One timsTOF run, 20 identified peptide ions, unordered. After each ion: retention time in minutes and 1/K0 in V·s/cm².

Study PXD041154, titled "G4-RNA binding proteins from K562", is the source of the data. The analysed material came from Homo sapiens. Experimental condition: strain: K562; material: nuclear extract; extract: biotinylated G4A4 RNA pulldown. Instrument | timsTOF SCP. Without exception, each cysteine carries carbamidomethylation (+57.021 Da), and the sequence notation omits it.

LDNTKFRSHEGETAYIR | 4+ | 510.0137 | 14.4 min | 0.827
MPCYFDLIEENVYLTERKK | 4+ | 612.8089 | 37.8 min | 0.808
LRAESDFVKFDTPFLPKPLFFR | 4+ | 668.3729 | 38.3 min | 0.954
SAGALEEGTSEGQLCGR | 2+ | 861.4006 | 17.7 min | 1.033
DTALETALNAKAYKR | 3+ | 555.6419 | 21.4 min | 0.830
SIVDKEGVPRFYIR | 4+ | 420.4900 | 23.9 min | 0.756
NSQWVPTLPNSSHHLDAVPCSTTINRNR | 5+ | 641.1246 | 23.3 min | 0.926
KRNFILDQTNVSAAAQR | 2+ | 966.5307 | 18.7 min | 1.117
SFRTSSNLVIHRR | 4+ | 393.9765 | 12.6 min | 0.684
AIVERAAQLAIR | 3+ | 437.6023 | 21.0 min | 0.718
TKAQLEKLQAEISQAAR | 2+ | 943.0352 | 25.5 min | 1.126
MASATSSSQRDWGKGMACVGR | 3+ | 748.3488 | 17.2 min | 0.959
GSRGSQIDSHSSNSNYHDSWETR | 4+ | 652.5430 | 12.5 min | 0.888
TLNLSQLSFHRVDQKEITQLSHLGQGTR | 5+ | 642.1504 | 30.2 min | 0.912
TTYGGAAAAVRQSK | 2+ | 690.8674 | 12.0 min | 1.013
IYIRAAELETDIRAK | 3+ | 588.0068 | 23.6 min | 0.878
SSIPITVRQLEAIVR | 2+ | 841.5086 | 35.9 min | 1.137
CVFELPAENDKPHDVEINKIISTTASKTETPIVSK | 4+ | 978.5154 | 30.1 min | 1.140
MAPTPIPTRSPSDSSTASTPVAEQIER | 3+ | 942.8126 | 21.7 min | 1.003
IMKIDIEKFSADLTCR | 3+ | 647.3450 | 31.8 min | 0.876